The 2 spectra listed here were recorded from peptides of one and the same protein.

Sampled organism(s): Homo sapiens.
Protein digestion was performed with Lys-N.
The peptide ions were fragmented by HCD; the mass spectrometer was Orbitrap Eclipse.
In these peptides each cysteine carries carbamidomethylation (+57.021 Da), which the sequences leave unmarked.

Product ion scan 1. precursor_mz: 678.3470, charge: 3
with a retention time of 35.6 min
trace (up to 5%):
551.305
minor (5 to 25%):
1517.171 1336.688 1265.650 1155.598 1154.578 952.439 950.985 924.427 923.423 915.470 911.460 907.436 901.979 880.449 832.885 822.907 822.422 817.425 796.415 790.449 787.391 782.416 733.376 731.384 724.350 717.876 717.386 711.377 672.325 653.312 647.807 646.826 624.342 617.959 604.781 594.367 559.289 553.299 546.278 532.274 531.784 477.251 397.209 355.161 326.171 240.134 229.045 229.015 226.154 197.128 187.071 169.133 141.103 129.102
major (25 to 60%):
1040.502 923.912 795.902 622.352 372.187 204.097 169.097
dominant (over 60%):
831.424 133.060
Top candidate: KAQGPAASAEEPKPVEAPAAN [confident, 99%]
Identified fragments: 133.060 y1+ | 204.097 y2+ | 372.187 y4+ | 553.299 b6+ | 624.342 b7+ | 711.377 b8+ | 782.416 b9+ | 911.460 b10+ | 1040.502 b11+ | 1265.650 b13+ | 731.384 b15++ | 795.902 b16++ | 831.424 b17++ | 915.470 b19++ | 950.985 b20++ | 187.071 y2-NH3+ | 355.161 y4-NH3+ | 653.312 y13-NH3++ | 787.391 b16-NH3++ | 822.422 b17-H2O++ | 822.907 b17-NH3++ | 141.103 PA-CO internal | 169.097 PA internal | 169.133 PV-CO internal | 197.128 PV internal | 226.154 PK internal | 240.134 PAA internal | 326.171 PVE internal | 397.209 PVEA internal | 622.352 PKPVEA internal

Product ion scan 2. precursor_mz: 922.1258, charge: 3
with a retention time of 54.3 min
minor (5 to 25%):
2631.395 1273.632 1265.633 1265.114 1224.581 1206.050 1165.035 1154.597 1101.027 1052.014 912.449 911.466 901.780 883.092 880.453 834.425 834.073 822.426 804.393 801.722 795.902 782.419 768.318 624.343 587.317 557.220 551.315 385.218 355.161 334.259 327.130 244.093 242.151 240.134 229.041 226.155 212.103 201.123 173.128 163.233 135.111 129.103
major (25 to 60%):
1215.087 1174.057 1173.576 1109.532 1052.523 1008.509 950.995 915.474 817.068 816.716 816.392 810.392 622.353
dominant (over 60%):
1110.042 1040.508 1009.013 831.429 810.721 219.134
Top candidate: KAQGPAASAEEPKPVEAPAAN(deam)SDQTVTV [confident, 98%]
Identified fragments: 219.134 y2+ | 385.218 b4+ | 624.343 b7+ | 782.419 b9+ | 911.466 b10+ | 1040.508 b11+ | 1265.633 b13+ | 795.902 b16++ | 831.429 b17++ | 915.474 b19++ | 950.995 b20++ | 1008.509 b21++ | 1052.014 b22++ | 1109.532 b23++ | 1173.576 b24++ | 1273.632 b26++ | 201.123 y2-H2O+ | 822.426 b17-H2O++ | 1101.027 b23-NH3++ | 1165.035 b24-NH3++ | 1215.087 b25-H2O++ | 1265.114 b26-NH3++ | 226.155 PK internal | 240.134 PAA internal | 244.093 DQ internal | 355.161 PAAN(deam) internal | 551.315 PKPVE internal | 557.220 PAAN(deam)SD internal | 622.353 PKPVEA internal | 1009.013 b21++ 13C | 1052.523 b22++ 13C | 1110.042 b23++ 13C

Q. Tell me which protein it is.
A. Brain acid soluble protein 1 (BASP1, P80723).

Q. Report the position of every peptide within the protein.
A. KAQGPAASAEEPKPVEAPAAN (198-218), KAQGPAASAEEPKPVEAPAANSDQTVTV (198-225).

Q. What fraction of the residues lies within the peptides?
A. Sequence coverage is 12% (28 of 227 residues).